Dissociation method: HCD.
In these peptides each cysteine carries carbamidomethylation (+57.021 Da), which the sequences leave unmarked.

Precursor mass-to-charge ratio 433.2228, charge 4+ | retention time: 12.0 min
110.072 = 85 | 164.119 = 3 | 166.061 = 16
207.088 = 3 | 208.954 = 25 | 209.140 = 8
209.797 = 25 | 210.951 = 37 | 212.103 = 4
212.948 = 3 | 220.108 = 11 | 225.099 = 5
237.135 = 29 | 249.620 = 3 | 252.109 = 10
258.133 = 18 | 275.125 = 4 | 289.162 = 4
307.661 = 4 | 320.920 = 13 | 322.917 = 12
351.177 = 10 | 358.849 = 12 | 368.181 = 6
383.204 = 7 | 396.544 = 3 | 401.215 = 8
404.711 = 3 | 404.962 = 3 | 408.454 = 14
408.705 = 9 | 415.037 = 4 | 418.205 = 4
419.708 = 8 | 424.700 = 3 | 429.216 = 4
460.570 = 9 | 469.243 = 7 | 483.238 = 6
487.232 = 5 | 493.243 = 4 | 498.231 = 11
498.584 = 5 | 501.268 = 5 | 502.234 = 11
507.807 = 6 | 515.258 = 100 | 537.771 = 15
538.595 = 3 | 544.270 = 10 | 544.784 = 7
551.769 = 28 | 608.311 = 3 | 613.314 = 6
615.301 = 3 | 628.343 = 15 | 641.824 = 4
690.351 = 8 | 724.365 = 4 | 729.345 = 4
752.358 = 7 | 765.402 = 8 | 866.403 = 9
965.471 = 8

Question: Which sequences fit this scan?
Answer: VHNPGHSHVHLPERN
Estimated probability: 99%
Not ruled out: none

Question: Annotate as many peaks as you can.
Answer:
ion	m/z
imm(H)	110.072
int. HS-H2O	207.088
a2	209.140
int. NP	212.103
int. HS	225.099
b2	237.135
y4-NH3++	249.620
int. HN	252.109
y4++	258.133
y2	289.162
b3	351.177
b10+++	368.181
y6++	383.204
y14++++	408.454
y14++++ isotope	408.705
y3	418.205
b8-H2O++	424.700
y12+++	460.570
b9++	483.238
y4-NH3	498.231
y13+++	498.584
y8++	501.268
y4	515.258
y14+++	544.270
y9++	544.784
b10++	551.769
b11++	608.311
y10++	613.314
int. PGHSHV	615.301
y5	628.343
y11++	641.824
y12++	690.351
b7	729.345
y6	765.402
b8	866.403
b9	965.471